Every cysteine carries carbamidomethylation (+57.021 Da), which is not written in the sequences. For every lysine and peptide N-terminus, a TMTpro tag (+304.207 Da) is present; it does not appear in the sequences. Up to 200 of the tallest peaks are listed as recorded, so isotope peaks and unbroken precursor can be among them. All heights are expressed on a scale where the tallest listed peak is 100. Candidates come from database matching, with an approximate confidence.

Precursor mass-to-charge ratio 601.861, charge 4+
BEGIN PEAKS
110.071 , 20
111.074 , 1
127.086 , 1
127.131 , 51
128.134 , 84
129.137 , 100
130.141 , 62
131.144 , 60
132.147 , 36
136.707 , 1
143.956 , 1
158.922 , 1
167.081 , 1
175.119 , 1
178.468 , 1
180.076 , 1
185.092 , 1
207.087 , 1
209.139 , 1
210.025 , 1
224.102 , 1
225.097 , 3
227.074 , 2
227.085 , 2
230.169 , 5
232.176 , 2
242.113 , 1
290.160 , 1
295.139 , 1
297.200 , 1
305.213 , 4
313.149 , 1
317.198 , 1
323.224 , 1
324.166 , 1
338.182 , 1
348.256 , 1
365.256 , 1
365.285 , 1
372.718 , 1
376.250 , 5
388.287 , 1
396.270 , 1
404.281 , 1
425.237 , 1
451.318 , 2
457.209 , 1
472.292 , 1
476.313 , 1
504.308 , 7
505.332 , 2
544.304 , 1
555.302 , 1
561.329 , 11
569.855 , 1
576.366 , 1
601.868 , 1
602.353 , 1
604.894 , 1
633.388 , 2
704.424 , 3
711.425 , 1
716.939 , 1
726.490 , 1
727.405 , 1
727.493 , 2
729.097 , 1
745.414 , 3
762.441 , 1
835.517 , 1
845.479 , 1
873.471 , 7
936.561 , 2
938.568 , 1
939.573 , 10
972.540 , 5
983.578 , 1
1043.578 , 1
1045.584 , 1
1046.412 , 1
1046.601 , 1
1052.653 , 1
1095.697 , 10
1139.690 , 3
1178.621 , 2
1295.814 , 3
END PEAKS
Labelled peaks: 110.07 is imm(H), 111.07 is imm(H) 13C, 127.13 is reporter ion, 128.13 is reporter ion, 129.14 is reporter ion, 130.14 is reporter ion, 131.14 is reporter ion, 132.15 is reporter ion, 167.08 is int. PS-H2O, 185.09 is int. PS, 207.09 is int. HS-H2O, 224.10 is int. GPS-H2O, 225.10 is int. HS, 242.11 is int. GPS, 295.14 is int. PSQ-H2O, 305.21 is cleaved tag, 313.15 is int. PSQ, 324.17 is int. VHS, 338.18 is int. HSL, 348.26 is a1+, 376.25 is b1+, 451.32 is y1+, 476.31 is a2+, 504.31 is b2+, 544.30 is b3-NH3+, 555.30 is b8++, 561.33 is b3+, 604.89 is y5++, 716.94 is y7++, 727.41 is b5-H2O+, 745.41 is b5+, 845.48 is a6+, 873.47 is b6+, 972.54 is b7+, 1095.70 is y4+, 1178.62 is b9-H2O+, 1295.81 is y6+
Top hit: AQGPSQVHSLPDKK - 99%
Elemental formula: C88[13C]21H181N23[15N]6O30
Calculated mass: 2403.4056 Da
Intensity explained: 89%
Bond coverage: 10 of 13
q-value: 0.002
Observed mass: 2403.415 Da
Stretches of unproven order: P4-S5, P11-K13

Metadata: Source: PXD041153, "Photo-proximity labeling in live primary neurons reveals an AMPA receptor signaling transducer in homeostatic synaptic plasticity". Sample source (organism): Rattus norvegicus. Experimental condition: material: primary neurons. The protease used was trypsin. For these measurements the instrument was Orbitrap Exploris 480. Peaks come from MaxQuant's processed lists, in which most multiply charged fragments are given as 1+.